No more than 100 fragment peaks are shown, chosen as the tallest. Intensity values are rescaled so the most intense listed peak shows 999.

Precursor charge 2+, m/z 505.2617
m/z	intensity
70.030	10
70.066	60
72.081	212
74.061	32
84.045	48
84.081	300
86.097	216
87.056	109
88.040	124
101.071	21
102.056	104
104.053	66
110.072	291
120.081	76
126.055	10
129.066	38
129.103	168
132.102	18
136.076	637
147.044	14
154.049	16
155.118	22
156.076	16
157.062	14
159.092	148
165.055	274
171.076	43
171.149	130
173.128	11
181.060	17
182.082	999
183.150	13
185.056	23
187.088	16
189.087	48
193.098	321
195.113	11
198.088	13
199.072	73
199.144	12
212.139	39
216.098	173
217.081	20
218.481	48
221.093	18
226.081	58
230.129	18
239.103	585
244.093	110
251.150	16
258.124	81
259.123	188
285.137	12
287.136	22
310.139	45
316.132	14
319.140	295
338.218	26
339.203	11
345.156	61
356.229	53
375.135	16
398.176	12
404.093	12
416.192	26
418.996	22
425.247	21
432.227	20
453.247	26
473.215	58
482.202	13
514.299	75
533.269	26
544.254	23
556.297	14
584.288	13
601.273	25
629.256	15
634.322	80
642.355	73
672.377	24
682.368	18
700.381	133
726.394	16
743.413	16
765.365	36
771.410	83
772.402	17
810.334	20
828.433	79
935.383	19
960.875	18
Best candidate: KVQSAWAGY
ID confidence: 99%
Modified residues: none | Chemical formula: C47H68N12O13 | Theoretical neutral mass: 1008.5029 Da | Mass error: +5.9 ppm | Matched intensity: 52% | Cleavages seen: 5 of 8 | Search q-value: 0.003 | Taxon: Homo sapiens | Observed mass: 1008.509 Da | Residues whose order the peaks leave open: K1-Q3, S4-A5
Interpreted peaks: 72.081 is imm(V), 84.045 is imm(Q-NH3), 84.081 is imm(K-NH3), 101.071 is imm(Q), 129.066 is AG internal, 136.076 is imm(Y), 159.092 is imm(W), 182.082 is y(1), 198.088 is QS-H2O internal, 216.098 is QS internal, 221.093 is y(2)-H2O, 230.129 is AW-CO internal, 239.103 is y(2), 258.124 is AW internal, 287.136 is QSA internal, 310.139 is y(3), 338.218 is b(3)-H2O, 339.203 is b(3)-NH3, 345.156 is SAW internal, 356.229 is b(3), 416.192 is SAWA internal, 425.247 is b(4)-H2O, 473.215 is QSAW internal, 514.299 is b(5), 682.368 is b(6)-H2O, 700.381 is b(6), 771.410 is b(7), 828.433 is b(8)
Another precursor seems to contribute: NEMTTIHY (2+, m/z 504.73): 244.093 is b(2), 319.140 is y(2), 375.135 is b(3), 432.227 is y(3), 533.269 is y(4), 634.322 is y(5), 765.365 is y(6)

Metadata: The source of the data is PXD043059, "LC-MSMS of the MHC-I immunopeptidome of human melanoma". organism=Homo sapiens. Experimental condition: extract: MHC class I immunoprecipitated peptides. The peptides under study were measured in the absence of a protease digestion step. What were the spectra measured on? orbitrap.